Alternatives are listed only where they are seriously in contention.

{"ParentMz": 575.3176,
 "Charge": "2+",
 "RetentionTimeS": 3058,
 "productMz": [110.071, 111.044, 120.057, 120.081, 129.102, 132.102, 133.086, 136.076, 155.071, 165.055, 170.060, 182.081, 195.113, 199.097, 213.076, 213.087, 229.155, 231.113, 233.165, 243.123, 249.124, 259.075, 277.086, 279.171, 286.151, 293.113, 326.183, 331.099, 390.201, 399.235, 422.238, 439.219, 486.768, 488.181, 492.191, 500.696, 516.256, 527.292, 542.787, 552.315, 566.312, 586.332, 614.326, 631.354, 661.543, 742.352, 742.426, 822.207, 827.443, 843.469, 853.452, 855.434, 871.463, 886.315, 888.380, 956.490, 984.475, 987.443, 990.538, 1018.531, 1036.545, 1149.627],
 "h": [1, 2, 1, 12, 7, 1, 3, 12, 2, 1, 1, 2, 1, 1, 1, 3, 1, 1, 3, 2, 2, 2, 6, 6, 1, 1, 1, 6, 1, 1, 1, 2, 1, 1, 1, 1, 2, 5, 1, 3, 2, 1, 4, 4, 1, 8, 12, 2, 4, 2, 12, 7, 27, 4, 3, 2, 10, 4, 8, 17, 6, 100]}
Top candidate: RELQSKEFL, 99%
Calculated mass: 1148.6190 Da | Mass error: +1.5 ppm | Backbone bonds with an ion: 7 of 8 | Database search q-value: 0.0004 | Stretches of unproven order: R1-E2
Matched peaks:
1149.627,prec
871.463,b7
1018.531,b8
120.081,F immonium
742.426,b6
853.452,b7-H2O
990.538,a8
279.171,y2
527.292,b4
614.326,b5
566.312,prec-H2O 2+
843.469,a7
132.102,y1
586.332,a5
286.151,b2
390.201,y3-H2O
399.235,b3

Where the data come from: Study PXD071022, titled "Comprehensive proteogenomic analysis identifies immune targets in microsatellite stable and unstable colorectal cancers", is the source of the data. Species: Homo sapiens. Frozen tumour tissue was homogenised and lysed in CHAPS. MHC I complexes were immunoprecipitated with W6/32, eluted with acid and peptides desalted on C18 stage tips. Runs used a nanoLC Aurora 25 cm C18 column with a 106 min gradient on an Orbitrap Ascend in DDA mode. Sample details: material: primary tumor tissue (large intestine); clinical group: colorectal adenocarcinoma; extract: HLA class I peptides (W6/32 immunoprecipitation). Enzyme: none (no digestion step). Acquired on Orbitrap Ascend.